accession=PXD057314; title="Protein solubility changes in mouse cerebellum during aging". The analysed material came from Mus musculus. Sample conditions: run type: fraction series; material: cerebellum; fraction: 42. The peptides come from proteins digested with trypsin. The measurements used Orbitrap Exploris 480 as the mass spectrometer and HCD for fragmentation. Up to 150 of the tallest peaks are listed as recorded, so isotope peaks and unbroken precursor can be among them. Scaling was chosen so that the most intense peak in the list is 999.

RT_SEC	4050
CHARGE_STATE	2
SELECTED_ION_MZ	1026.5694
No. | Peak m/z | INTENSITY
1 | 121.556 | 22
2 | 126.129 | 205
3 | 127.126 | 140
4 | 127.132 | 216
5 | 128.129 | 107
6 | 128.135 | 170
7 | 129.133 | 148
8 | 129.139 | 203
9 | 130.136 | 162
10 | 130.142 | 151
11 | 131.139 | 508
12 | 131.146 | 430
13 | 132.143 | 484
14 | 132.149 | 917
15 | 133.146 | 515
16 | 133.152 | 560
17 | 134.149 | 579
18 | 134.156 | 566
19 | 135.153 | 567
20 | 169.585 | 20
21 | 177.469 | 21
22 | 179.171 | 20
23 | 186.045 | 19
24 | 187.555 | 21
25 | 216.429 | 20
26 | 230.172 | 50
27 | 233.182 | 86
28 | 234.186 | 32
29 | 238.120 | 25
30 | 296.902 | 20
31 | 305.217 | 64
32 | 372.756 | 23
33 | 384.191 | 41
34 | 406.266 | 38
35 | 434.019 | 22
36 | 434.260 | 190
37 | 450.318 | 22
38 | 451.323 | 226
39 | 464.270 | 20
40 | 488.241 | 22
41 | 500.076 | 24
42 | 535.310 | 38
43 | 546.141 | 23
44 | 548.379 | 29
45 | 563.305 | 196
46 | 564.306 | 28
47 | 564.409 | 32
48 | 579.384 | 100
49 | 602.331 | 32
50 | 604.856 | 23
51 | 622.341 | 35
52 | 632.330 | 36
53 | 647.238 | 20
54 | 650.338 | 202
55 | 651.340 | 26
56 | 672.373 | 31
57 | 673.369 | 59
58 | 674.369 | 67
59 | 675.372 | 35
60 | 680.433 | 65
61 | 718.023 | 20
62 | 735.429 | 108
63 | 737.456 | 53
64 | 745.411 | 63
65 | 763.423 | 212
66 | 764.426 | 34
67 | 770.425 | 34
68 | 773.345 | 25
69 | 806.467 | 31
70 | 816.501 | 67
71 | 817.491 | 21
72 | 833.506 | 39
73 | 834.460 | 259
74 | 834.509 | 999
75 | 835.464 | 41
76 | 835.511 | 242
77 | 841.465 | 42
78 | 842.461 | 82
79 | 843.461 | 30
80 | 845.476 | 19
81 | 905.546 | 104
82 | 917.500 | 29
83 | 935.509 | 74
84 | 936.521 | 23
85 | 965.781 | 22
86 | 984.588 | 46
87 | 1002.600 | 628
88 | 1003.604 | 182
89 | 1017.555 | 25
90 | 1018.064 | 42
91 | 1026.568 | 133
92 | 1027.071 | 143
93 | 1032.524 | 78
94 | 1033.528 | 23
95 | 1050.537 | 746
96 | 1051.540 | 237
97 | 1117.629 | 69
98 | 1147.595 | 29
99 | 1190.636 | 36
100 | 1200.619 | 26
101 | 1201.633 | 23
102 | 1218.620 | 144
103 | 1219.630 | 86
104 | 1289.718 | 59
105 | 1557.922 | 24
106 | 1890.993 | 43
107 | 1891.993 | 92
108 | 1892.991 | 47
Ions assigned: 126.129 = reporter ion; 127.126 = reporter ion; 127.132 = reporter ion; 128.129 = reporter ion; 128.135 = reporter ion; 129.133 = reporter ion; 129.139 = reporter ion; 130.136 = reporter ion; 130.142 = reporter ion; 131.139 = reporter ion; 131.146 = reporter ion; 132.143 = reporter ion; 132.149 = reporter ion; 133.146 = reporter ion; 133.152 = reporter ion; 134.149 = reporter ion; 134.156 = reporter ion; 135.153 = reporter ion; 305.217 = tag ion; 384.191 = int(PGTQ); 406.266 = a1; 434.260 = b1; 451.323 = y1; 535.310 = a2; 563.305 = b2; 564.306 = b2 13C; 579.384 = y2; 622.341 = a3; 632.330 = b3-H2O; 650.338 = b3; 651.340 = b3 13C; 680.433 = y3; 735.429 = a4; 737.456 = y4; 763.423 = b4; 764.426 = b4 13C; 806.467 = a5; 816.501 = y5-H2O; 834.460 = b5; 834.509 = y5; 835.464 = b5 13C; 835.511 = y5 13C; 905.546 = y6; 917.500 = b6-H2O; 935.509 = b6; 936.521 = b6 13C; 984.588 = y7-H2O; 1002.600 = y7; 1003.604 = y7 13C; 1017.555 = p-H2O^2+; 1018.064 = p-NH3^2+; 1026.568 = p^2+; 1027.071 = p^2+ 13C; 1032.524 = b7-H2O; 1033.528 = b7-H2O 13C; 1050.537 = b7; 1051.540 = b7 13C; 1117.629 = y8; 1147.595 = b8; 1190.636 = a9; 1200.619 = b9-H2O; 1218.620 = b9; 1219.630 = b9 13C; 1289.718 = y10
Proposed peptides: {"(+304.21)-EESLATDPAPGTQK(+304.21)": 0.99}
Monoisotopic mass: 2051.1032 Da; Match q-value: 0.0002; Precursor neutral mass: 2051.124 Da